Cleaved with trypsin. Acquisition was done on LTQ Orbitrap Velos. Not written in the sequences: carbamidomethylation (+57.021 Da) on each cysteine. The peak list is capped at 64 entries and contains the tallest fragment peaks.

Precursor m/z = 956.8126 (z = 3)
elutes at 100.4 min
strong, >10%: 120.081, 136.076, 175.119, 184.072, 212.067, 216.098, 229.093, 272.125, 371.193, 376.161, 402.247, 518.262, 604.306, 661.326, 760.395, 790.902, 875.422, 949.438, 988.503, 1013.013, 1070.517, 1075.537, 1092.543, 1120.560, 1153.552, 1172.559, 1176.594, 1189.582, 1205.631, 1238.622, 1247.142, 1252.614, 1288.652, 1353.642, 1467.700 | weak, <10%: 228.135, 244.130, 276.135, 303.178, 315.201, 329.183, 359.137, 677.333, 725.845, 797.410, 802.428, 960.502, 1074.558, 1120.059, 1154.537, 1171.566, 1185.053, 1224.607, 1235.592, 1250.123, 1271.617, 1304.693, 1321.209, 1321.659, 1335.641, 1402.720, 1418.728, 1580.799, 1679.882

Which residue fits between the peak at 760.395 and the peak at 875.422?
A gap of 115.027 fits aspartate (D), residue mass 115.027.

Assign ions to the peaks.
y1 +R at 175.119 | y3 +NI at 402.247 | y5 +SD at 604.306 | y6 +G at 661.326 | y7 +V at 760.395 | y8 +D at 875.422 | y9 +L at 988.503 | y10 +S at 1075.537 | y11 +N at 1189.582 | y12 +V at 1288.652 | y22^2 at 1247.142 | b2 +NN at 229.093 | b3 +F at 376.161 | b9 at 1153.552 | b10 +V at 1252.614 | b11^2 +T at 677.333 | b12 +N at 1467.700 | b13 +L at 1580.799 | b13^2 at 790.902 | b21^2 at 1176.594 | y11-H2O at 1171.566 | y11-NH3 at 1172.559 | y12-NH3 at 1271.617 | y22-NH3^2 at 1238.622 | b2-NH3 at 212.067 | b3-NH3 at 359.137 | b10-NH3 at 1235.592 | b11-H2O at 1335.641 | b12-NH3^2 at 725.845 | internal TN at 216.098 | internal NL at 228.135 | internal VGS at 244.130 | internal DVG at 272.125 | internal TNL at 329.183 | immonium F at 120.081 | immonium Y at 136.076

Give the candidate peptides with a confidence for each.
NNFPYVRDFVTNLVNSLDVGSDNIR
Estimated confidence: 0.99